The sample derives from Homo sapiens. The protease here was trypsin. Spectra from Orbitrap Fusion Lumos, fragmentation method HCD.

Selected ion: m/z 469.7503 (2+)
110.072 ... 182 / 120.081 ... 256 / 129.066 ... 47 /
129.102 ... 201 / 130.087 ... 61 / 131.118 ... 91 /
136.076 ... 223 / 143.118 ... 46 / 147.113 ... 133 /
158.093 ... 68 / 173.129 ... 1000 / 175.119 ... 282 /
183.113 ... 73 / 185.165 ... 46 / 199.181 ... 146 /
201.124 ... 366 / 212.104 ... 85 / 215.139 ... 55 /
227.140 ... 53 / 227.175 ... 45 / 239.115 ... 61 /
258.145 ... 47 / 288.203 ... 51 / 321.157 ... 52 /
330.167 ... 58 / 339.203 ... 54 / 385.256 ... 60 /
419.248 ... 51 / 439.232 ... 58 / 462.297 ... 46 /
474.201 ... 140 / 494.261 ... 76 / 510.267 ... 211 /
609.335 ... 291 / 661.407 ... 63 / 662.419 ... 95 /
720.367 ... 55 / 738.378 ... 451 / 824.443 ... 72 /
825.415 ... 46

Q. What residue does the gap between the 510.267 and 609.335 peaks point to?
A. For a gap of 99.068, the match is valine (V), with residue mass 99.068.

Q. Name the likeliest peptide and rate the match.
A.
#1 SLEVATYR	very strong, 99%

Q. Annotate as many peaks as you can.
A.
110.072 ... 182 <?> / 120.081 ... 256 <?> / 129.066 ... 47 <?> /
129.102 ... 201 <?> / 130.087 ... 61 <?> / 131.118 ... 91 <?> /
136.076 ... 223 <Y immonium> / 143.118 ... 46 <?> / 147.113 ... 133 <?> /
158.093 ... 68 <y1-NH3> / 173.129 ... 1000 <a2> / 175.119 ... 282 <y1> /
183.113 ... 73 <b2-H2O> / 185.165 ... 46 <?> / 199.181 ... 146 <?> /
201.124 ... 366 <b2> / 212.104 ... 85 <?> / 215.139 ... 55 <?> /
227.140 ... 53 <?> / 227.175 ... 45 <?> / 239.115 ... 61 <?> /
258.145 ... 47 <?> / 288.203 ... 51 <?> / 321.157 ... 52 <y2-NH3> /
330.167 ... 58 <b3> / 339.203 ... 54 <?> / 385.256 ... 60 <?> /
419.248 ... 51 <?> / 439.232 ... 58 <y3> / 462.297 ... 46 <?> /
474.201 ... 140 <?> / 494.261 ... 76 <?> / 510.267 ... 211 <y4> /
609.335 ... 291 <y5> / 661.407 ... 63 <?> / 662.419 ... 95 <?> /
720.367 ... 55 <y6-H2O> / 738.378 ... 451 <y6> / 824.443 ... 72 <?> /
825.415 ... 46 <?>

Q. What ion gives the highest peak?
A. m/z 173.129: a2, the first 2 residues (SL), charge 1+, minus CO.

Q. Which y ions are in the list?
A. y1, y3, y4, y5 and y6.

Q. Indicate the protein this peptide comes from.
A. Synemin (SYNM, O15061), residues 305 to 312 (shared; other genes: 1).

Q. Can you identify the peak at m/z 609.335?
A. Ion: y5. m/z: 609.335. Corresponds to the last 5 residues (VATYR), charge 1+.